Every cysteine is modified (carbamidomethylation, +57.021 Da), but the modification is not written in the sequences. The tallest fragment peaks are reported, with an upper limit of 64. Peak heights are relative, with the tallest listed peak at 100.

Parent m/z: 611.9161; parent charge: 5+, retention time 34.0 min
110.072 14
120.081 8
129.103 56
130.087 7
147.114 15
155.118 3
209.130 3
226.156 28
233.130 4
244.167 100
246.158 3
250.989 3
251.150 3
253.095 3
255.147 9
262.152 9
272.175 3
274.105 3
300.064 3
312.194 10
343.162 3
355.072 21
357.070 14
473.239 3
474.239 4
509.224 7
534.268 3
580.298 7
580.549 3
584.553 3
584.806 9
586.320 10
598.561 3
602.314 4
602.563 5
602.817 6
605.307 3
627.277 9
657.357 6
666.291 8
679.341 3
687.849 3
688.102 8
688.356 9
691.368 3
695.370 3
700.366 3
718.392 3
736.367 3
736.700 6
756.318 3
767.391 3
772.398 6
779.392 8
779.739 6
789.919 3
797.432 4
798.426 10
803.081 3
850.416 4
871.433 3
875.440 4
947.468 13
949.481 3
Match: KASEGLNSTLKDHIM(ox)SHPALHDALNDPK
How sure: 0.90
Other contenders: -
Formula: C130H211N39O44S; Monoisotopic mass: 3054.5193 Da; Precursor mass error: +8.1 ppm; Matched intensity: 50%; Protein match: tRNA:m(4)X modification enzyme TRM13 homolog (TRMT13, Q9NUP7); Protein positions: 128-155; Organism: Homo sapiens; Neutral mass: 3054.544 Da; Stretches of unproven order: K1-G5, S8-H13, I14-H21, A23-D26
Peak labels: y2 = 244.167, y1-H2O = 129.103, y2-H2O = 226.156, y1 = 147.114, immonium H = 110.072, b6 = 586.320, y1-NH3 = 130.087, y6 = 657.357, y7 = 772.398, int(PALHDA) = 605.307, b9-NH3 = 871.433, int(SEG) = 274.105, b5 = 473.239, int(LND) = 343.162, b13²⁺ = 691.368, int(PALHD) = 534.268, b7 = 700.366

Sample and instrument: Sample species: Homo sapiens. The digest was prepared with trypsin. Tandem mass spectra were obtained by HCD.